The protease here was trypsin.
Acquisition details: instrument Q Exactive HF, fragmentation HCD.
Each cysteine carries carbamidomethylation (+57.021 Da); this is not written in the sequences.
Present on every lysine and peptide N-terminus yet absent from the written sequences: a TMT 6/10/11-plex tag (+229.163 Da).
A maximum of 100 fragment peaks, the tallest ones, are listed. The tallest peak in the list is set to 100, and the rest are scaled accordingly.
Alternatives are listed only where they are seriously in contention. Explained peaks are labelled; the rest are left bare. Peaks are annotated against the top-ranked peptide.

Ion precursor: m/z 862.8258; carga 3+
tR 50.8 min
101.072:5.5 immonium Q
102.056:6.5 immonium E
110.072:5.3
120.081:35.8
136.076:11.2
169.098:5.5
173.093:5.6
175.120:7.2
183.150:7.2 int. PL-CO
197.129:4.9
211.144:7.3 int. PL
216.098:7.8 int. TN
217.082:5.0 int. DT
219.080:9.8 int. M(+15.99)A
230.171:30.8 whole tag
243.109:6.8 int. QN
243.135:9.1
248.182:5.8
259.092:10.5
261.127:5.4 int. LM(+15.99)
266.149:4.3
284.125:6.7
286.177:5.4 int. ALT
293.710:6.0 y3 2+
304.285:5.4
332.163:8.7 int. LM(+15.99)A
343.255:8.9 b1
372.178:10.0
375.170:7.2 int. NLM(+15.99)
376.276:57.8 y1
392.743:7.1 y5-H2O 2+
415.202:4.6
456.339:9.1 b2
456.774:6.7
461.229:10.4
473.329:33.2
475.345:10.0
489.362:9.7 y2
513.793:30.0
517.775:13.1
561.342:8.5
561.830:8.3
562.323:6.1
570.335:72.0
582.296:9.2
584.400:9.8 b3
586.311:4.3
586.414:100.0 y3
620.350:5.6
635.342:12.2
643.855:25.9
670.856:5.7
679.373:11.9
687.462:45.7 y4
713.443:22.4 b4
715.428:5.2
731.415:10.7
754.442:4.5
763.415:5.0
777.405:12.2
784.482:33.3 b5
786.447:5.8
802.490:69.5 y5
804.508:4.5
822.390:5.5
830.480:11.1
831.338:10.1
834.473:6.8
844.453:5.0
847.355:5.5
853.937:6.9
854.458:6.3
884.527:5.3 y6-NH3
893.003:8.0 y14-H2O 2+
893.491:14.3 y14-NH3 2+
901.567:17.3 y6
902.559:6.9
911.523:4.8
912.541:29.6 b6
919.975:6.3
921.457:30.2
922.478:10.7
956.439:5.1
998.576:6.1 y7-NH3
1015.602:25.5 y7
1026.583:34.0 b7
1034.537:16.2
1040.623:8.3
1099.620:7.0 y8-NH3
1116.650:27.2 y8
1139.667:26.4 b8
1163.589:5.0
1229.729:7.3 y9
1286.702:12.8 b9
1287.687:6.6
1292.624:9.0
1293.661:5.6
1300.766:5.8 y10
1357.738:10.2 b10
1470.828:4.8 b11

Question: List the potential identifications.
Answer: ILQEAQNLM(+15.99)ALTNVDTPLK (high)

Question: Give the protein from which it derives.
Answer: Cell division cycle 5-like protein (Cdc5l, O08837), residues 362 to 380.

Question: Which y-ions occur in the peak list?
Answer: y1, y2, y3, y4, y5, y6, y7, y8, y9 and y10.